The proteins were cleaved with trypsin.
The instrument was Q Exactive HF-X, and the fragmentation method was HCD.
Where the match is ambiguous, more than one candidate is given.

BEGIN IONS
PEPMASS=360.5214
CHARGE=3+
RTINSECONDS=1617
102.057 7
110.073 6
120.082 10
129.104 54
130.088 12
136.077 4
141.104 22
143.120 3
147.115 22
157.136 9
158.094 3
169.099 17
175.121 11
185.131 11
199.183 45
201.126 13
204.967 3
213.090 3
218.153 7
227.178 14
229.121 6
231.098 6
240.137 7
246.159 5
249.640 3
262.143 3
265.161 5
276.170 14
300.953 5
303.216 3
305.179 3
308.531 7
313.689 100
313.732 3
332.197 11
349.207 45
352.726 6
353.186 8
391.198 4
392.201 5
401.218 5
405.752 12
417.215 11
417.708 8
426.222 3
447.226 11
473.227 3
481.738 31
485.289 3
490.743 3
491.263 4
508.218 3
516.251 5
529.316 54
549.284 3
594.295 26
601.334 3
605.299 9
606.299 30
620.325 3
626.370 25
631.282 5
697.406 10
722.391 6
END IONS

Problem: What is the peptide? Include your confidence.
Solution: VEEKFDNAK, probability 99%

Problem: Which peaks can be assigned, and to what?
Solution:
y1+: 147.12
y2+: 218.15
y3+: 332.20
y4+: 447.23
y5+: 594.30
y6+: 722.39
y7++: 426.22
y8++: 490.74
b2+: 229.12
y1-H2O+: 129.10
y1-NH3+: 130.09
y6-NH3++: 353.19
y7-H2O++: 417.22
y7-NH3++: 417.71
y8-H2O++: 481.74
a2+: 201.13
E immonium: 102.06
F immonium: 120.08

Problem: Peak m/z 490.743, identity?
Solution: m/z 490.743 represents y8++, namely the last 8 residues (EEKFDNAK), charge 2+.

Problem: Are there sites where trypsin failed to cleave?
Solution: 1 in total, after K4.

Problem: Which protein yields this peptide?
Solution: CsbD family protein (KII88_07710, A0AB35G0F8, Leuconostoc gelidum), residues 3 to 11 (shared; other genes: 1).